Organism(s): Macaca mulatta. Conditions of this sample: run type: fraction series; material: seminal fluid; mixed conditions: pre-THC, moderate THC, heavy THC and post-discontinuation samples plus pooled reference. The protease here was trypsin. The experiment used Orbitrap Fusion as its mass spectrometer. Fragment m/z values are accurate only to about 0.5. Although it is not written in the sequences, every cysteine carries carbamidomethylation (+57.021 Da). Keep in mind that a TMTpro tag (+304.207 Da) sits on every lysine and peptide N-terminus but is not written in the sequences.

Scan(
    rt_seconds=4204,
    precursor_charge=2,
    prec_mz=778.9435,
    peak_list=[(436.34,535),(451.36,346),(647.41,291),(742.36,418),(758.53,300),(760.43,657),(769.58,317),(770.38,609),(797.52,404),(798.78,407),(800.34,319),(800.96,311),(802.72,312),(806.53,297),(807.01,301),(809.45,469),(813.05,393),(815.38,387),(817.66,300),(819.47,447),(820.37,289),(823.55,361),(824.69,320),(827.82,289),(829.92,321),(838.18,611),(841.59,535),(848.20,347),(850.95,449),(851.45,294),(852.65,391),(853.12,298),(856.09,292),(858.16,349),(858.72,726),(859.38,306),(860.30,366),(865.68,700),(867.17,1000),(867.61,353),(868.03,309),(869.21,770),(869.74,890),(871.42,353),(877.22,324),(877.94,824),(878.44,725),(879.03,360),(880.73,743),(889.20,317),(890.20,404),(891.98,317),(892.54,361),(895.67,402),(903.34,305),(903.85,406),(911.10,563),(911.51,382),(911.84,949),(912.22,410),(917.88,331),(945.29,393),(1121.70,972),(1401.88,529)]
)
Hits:
1. MPNIVCSK [0.95]
PTMs: only the fixed ones
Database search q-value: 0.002
Stretches of unproven order: P2-N3, V5-S7
Interpreted peaks: {"b1": 436.34, "y1": 451.36, "b3": 647.41, "b4": 760.43, "parent-H2O++": 770.38, "y4": 797.52, "y7": 1121.70}